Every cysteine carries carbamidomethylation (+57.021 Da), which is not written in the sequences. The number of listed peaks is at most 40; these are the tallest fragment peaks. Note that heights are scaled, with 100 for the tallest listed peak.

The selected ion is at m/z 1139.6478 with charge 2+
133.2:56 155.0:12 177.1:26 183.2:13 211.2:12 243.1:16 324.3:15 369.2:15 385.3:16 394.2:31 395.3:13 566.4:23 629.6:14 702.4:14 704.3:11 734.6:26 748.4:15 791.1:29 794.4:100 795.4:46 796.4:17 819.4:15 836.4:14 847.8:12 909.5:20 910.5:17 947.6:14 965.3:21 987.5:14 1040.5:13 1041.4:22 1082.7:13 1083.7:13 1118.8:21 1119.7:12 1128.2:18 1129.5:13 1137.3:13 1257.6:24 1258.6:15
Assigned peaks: no ion series assigned
Peptide: unidentified

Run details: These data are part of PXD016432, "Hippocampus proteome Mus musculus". The origin of the sample is Mus musculus. Digestion protease: trypsin. MS2 spectra: HCD, acquired on Orbitrap Fusion ETD. MS2 resolution: low (0.5 m/z tolerance).